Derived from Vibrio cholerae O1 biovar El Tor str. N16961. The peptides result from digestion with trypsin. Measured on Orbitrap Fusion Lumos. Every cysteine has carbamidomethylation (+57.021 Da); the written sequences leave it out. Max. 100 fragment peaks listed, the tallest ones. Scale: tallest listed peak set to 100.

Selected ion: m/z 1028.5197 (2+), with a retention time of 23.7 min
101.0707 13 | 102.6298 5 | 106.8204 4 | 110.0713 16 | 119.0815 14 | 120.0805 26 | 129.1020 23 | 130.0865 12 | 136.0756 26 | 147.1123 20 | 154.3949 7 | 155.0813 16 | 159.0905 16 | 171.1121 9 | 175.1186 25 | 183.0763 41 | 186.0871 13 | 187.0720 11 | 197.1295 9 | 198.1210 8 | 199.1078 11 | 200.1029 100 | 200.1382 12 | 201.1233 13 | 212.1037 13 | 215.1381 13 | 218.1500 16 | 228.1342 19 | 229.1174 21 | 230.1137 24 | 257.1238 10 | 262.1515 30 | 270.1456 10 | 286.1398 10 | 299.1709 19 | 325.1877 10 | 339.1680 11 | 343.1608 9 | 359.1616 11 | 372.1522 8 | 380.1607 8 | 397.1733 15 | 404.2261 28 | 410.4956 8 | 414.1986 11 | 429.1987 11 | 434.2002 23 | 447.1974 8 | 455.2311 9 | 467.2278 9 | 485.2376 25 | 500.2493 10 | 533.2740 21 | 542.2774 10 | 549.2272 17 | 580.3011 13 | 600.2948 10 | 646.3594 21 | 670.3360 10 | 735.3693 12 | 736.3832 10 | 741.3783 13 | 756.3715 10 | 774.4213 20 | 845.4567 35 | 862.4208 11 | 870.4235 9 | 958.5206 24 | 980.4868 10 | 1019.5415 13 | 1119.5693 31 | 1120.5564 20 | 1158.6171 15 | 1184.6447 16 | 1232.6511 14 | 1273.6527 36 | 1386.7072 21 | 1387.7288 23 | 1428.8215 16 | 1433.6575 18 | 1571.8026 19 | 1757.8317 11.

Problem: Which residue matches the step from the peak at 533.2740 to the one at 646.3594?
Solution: The step is 113.0854; leucine or isoleucine (L/I) has residue mass 113.0841 and matches it.

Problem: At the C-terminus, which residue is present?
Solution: Residue: lysine (K).

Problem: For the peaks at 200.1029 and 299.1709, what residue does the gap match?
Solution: The gap amounts to 99.0680; the matching residue is valine (V) at residue mass 99.0684.

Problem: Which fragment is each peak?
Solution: b2 = 200.1029 | b2-NH3 = 183.0763 | y11 = 1273.6527 | y7 = 845.4567 | y3 = 404.2261 | b5 = 485.2376 | y8 = 958.5206 | y1-H2O = 129.1020 | LD internal = 229.1174 | y12 = 1386.7072 | y5 = 646.3594 | y4 = 533.2740 | y1 = 147.1123 | y6 = 774.4213 | y14 = 1571.8026 | b3 = 299.1709 | QV internal = 228.1342 | immonium W = 159.0905 | y2 = 218.1500 | b4-NH3 = 397.1733 | y10 = 1158.6171 | GQ internal = 186.0871 | y2-NH3 = 201.1233 | immonium Q = 101.0707 | y1-NH3 = 130.0865 | y2-H2O = 200.1382 | DA internal = 187.0720 | b4 = 414.1986 | LDEA internal = 429.1987 | AGQ internal = 257.1238 | VDA internal = 286.1398 | LEWA internal = 500.2493 | QVD internal = 343.1608 | y16-H2O++ = 870.4235 | b5-H2O = 467.2278 | DAGQ internal = 372.1522

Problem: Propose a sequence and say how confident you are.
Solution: AQVDAGQLDEALAQLEWAK
Reliability: 99%

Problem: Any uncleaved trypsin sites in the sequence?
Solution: Count: 0.

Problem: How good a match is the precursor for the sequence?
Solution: Theoretical m/z = 1028.5209, thus error = -1.2 ppm.

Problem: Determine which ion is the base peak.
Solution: m/z 200.1029 is labelled b2, which refers to the first 2 residues (AQ), charge 1+.